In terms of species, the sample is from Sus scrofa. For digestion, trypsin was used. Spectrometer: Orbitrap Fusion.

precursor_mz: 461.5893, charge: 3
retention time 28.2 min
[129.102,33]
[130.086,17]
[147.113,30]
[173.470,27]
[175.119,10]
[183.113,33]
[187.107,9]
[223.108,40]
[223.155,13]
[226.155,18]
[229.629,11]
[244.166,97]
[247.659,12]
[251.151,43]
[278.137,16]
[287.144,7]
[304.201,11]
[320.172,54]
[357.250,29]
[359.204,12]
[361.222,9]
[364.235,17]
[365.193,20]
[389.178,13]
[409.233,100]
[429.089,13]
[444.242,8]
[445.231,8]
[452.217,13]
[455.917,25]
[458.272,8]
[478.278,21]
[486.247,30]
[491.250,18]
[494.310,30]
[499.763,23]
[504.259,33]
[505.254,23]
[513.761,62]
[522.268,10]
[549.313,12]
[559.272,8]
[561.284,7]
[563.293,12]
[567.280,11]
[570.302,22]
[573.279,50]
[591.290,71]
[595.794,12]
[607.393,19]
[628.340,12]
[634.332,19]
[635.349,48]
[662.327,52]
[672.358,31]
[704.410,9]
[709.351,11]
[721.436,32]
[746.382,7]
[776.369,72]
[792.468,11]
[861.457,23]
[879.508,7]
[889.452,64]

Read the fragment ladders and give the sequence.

The precursor appears at m/z 461.5893 with charge 3+; its neutral mass is 1381.746 Da.

y series read C-terminus first; origin at water plus a proton (19.018):
y1 147.113: +128.095 = K
y2 244.166: +97.053 = P
y3 357.250: +113.084 = L/I
y4 494.310: +137.060 = H
y5 607.393: +113.083 = L/I
y6 721.436: +114.043 = N
y7 792.468: +71.032 = A
y8 879.508: +87.040 = S
Spacing between the final y ion and MH+: 503.25 = a stretch that the mass alone does not identify

b ions: N-terminus first, starting mass one proton (1.007):
b2 320.172: +319.165 = a gap that may be R + Y (this step gives no order)
b4 504.259: +184.087 = a gap that may be P + S (this step gives no order)
b5 591.290: +87.031 = S
b6 662.327: +71.037 = A
b7 776.369: +114.042 = N
b8 889.452: +113.083 = L/I

Reading, N- to C-terminus: <319.165><184.087>SANLHLPK (unresolved stretches are given as masses). L stands for leucine or isoleucine, which have the same mass.

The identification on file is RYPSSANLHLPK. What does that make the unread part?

319.165 = RY (calculated 319.164)
184.087 = PS (calculated 184.085)
Calculated mass 1381.747 Da; observed 1381.746 Da.

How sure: secure
Annotated peaks:
129.102	y1-H2O+
130.086	y1-NH3+
147.113	y1+
223.155	int LH-CO
226.155	y2-H2O+
244.166	y2+
247.659	y4++
251.151	int LH
287.144	b5-H2O++
304.201	y5++
320.172	b2+
357.250	y3+
361.222	y6++
364.235	int LHL
365.193	int NLH
445.231	b8++
455.917	parent-NH3+++
478.278	int NLHL
486.247	b4-H2O+
494.310	y4+
504.259	b4+
513.761	b9++
563.293	a5+
570.302	b10++
573.279	b5-H2O+
591.290	b5+
607.393	y5+
634.332	a6+
662.327	b6+
704.410	y6-NH3+
721.436	y6+
776.369	b7+
792.468	y7+
861.457	a8+
879.508	y8+
889.452	b8+